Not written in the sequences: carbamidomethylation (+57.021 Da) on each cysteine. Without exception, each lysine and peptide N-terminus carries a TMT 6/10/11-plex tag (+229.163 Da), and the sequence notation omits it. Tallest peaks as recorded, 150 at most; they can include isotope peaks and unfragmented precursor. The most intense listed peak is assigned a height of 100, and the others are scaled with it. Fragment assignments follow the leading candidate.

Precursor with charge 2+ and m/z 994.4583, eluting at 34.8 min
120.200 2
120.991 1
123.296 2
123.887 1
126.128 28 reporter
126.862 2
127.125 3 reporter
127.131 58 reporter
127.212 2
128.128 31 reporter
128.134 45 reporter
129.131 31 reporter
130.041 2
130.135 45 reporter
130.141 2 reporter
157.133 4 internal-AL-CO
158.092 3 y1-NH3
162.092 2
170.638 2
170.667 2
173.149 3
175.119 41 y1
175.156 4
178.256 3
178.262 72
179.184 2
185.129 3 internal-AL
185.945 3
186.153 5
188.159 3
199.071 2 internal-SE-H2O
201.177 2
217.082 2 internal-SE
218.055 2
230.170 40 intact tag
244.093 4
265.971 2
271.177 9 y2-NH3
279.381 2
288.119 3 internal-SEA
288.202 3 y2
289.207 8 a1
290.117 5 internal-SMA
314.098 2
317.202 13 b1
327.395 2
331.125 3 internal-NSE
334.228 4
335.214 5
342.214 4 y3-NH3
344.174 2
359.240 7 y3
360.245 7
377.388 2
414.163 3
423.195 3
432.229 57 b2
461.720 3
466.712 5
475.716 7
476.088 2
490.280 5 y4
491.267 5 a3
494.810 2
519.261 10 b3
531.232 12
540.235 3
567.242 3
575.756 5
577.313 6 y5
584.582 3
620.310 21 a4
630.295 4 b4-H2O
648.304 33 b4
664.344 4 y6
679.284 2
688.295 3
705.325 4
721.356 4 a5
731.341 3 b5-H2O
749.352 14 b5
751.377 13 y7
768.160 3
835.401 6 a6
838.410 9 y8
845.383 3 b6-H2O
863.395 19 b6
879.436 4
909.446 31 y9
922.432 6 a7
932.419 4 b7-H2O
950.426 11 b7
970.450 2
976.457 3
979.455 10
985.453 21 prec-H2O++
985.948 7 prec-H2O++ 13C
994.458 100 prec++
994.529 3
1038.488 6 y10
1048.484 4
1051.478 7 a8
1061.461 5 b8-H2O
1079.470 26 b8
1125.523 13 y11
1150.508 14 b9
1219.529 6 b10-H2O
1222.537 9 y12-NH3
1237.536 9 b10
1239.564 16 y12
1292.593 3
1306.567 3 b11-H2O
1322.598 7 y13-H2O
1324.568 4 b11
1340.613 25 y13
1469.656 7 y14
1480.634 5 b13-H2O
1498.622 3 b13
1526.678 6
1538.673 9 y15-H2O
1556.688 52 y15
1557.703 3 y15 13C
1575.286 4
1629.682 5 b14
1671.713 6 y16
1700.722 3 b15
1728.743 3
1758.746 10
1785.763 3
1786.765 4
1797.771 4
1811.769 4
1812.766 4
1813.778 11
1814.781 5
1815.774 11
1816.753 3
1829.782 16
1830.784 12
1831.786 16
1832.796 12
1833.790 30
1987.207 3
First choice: SDSETNSEASSSSMALR [very strong, 99%]
Modifications: only the fixed ones; Matched intensity: 72%; Backbone bonds with an ion: 16 of 16; Neutral mass: 1986.902 Da; Order not fixed by the main ion series: none

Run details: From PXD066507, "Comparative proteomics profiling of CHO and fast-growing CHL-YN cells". The sample was sourced from Cricetulus griseus. Experimental condition: tmt channels: CHO-K1-IgG cells, CHL-YN-IgG cells, lung tissue (triplicates); fraction: 23. Digestion was done with trypsin. Data were collected with HCD fragmentation on Orbitrap Fusion Lumos.